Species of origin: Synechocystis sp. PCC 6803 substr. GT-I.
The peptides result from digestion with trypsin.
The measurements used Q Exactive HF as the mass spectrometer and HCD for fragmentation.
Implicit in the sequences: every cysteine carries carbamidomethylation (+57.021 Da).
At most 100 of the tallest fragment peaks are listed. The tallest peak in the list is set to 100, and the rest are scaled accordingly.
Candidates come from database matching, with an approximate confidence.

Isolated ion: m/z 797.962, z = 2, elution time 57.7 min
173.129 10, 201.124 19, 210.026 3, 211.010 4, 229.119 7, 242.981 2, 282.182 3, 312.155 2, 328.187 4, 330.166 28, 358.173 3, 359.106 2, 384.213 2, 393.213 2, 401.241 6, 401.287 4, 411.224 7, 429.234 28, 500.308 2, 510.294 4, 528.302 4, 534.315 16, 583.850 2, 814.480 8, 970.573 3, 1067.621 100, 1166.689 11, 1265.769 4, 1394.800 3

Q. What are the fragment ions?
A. {"173.129": "a2", "201.124": "b2", "229.119": "internal-VE", "312.155": "b3-18", "328.187": "internal-VEV", "330.166": "b3", "401.241": "a4", "401.287": "y3", "411.224": "b4-18", "429.234": "b4", "500.308": "a5", "510.294": "b5-18", "528.302": "b5", "534.315": "y10^2", "583.850": "y11^2", "814.480": "y7", "970.573": "y9", "1067.621": "y10", "1166.689": "y11", "1265.769": "y12", "1394.800": "y13"}

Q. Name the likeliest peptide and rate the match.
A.
#1 TVEVVPGVGQLDLLR (0.99)

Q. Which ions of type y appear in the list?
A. y3, y7, y9, y10, y11, y12 and y13.